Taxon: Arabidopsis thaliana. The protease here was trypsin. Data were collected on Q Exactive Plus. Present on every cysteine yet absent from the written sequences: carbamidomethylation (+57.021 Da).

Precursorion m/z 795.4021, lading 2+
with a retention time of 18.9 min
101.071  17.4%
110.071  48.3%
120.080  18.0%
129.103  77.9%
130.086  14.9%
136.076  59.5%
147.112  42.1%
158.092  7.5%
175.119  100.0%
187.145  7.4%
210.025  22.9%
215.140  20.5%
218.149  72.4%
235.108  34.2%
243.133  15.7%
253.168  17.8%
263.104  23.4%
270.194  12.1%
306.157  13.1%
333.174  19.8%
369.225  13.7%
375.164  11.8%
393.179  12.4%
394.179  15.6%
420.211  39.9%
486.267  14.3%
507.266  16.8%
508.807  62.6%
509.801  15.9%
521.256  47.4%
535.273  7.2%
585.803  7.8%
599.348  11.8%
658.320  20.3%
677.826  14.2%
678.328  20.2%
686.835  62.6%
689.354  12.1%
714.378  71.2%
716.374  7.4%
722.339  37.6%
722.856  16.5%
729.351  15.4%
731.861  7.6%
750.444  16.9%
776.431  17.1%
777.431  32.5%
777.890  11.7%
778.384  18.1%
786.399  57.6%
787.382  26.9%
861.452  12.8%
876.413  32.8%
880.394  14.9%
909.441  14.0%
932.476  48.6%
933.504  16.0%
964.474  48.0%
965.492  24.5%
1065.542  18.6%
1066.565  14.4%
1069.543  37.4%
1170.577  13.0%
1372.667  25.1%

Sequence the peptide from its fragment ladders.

Precursor (2+) at m/z 795.4021: neutral mass 1588.790 Da.

Reading from the C-terminal end, the y series starts at water plus a proton (19.018):
y1 147.112: +128.094 = K
y2 218.149: +71.037 = A
y3 333.174: +115.025 = D
y4 420.211: +87.037 = S
y5 521.256: +101.045 = T
y6 658.320: +137.064 = H
y7 729.351: +71.031 = A
y8 876.413: +147.062 = F
What is left from the last y ion to MH+: 713.38 = a stretch of undetermined residues

b series from the N-terminal end, starting value H+ (1.007):
b2 270.194: +269.187 = a gap that could be L/I + R
b4 486.267: +216.073 = a gap that could be D + T, or E + S
b5 599.348: +113.081 = L/I
b6 714.378: +115.030 = D
b7 861.452: +147.074 = F
b8 932.476: +71.024 = A
b9 1069.543: +137.067 = H
b10 1170.577: +101.034 = T

That gives [269.187 Da][216.073 Da]LDFAHTSDAK; these steps do not settle the rest. Any L could be I.

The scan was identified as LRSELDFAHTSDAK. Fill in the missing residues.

Gap 269.187 -> LR (269.185)
Gap 216.073 -> SE (216.075)
Whole peptide: calculated 1588.785 Da, measured 1588.790.

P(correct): 99%
Fragment ions: 110.071 = immonium H, 120.080 = immonium F, 129.103 = y1-H2O+, 130.086 = y1-NH3+, 147.112 = y1+, 215.140 = internal-EL-CO, 218.149 = y2+, 235.108 = internal-DF-CO, 243.133 = internal-EL, 253.168 = b2-NH3+, 263.104 = internal-DF, 270.194 = b2+, 333.174 = y3+, 420.211 = y4+, 486.267 = b4+, 521.256 = y5+, 535.273 = b9++, 585.803 = b10++, 599.348 = b5+, 658.320 = y6+, 677.826 = b12-H2O++, 678.328 = b12-NH3++, 686.835 = b12++, 714.378 = b6+, 722.339 = b13++, 729.351 = y7+, 786.399 = p-H2O++, 861.452 = b7+, 876.413 = y8+, 932.476 = b8+, 1069.543 = b9+, 1170.577 = b10+, 1372.667 = b12+